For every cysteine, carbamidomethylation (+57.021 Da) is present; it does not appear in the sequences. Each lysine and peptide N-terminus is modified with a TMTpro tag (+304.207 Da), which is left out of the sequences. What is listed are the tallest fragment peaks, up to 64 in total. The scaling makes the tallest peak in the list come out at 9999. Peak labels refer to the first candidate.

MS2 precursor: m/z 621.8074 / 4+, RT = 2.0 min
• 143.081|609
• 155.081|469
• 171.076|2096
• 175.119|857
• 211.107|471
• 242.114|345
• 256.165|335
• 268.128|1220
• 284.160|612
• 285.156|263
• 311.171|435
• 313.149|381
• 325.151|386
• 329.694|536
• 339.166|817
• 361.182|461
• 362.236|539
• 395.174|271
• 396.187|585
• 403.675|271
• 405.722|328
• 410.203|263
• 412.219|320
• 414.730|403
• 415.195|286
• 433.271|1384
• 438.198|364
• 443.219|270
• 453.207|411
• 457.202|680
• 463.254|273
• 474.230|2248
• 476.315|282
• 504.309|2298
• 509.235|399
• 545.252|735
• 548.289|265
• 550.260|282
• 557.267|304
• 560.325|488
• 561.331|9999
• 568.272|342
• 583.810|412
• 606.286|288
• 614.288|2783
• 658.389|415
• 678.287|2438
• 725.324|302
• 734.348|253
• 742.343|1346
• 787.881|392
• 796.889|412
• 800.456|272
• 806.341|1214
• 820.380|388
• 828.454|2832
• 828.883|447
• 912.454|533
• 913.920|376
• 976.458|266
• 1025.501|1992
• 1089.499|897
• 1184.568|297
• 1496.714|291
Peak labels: [(175.119, "y1 +R"), (361.182, "y3 +GE"), (474.230, "y4 +P(+15.99)"), (678.287, "y6 +GM(+15.99)"), (806.341, "y7 +Q"), (403.675, "y7(2+)"), (976.458, "y9 +GL"), (1089.499, "y10 +P(+15.99)"), (545.252, "y10(2+)"), (828.883, "y17(2+)"), (913.920, "y19(2+) +P(+15.99)G"), (362.236, "b1 +G"), (433.271, "b2 +A"), (504.309, "b3 +A"), (561.331, "b4 +G"), (658.389, "b5 +P"), (828.454, "b7 +P(+15.99)G"), (457.202, "y4-NH3"), (557.267, "y5-CH4SO"), (614.288, "y6-CH4SO"), (742.343, "y7-CH4SO"), (912.454, "y9-CH4SO"), (1025.501, "y10-CH4SO"), (796.889, "y17-CH4SO(2+)"), (476.315, "a3"), (800.456, "a7"), (143.081, "AA internal"), (155.081, "GP internal"), (171.076, "P(+15.99)G internal"), (211.107, "PP(+15.99) internal"), (242.114, "P(+15.99)GA internal"), (268.128, "GPP(+15.99) internal"), (284.160, "P(+15.99)GL internal"), (313.149, "P(+15.99)GAA internal"), (325.151, "GPP(+15.99)G internal"), (339.166, "AGPP(+15.99) internal"), (410.203, "PP(+15.99)GAA internal"), (412.219, "P(+15.99)GLQ internal"), (438.198, "P(+15.99)GPP(+15.99)G internal"), (509.235, "P(+15.99)GPP(+15.99)GA internal")]
Candidate: GAAGPP(+15.99)GPP(+15.99)GAAGTP(+15.99)GLQGM(+15.99)P(+15.99)GER (fair)

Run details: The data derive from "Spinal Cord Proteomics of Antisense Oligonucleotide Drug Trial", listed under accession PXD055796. Biological source: Homo sapiens. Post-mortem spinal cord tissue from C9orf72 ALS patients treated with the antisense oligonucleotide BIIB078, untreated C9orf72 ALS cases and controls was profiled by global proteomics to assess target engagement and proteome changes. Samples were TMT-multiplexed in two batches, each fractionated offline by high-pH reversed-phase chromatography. The sample: run type: fraction series; material: spinal cord tissue; extract: high-pH reversed-phase peptide fraction; fraction: 54. Proteins were subjected to digestion with trypsin. Run on Orbitrap Astral, fragmented with HCD.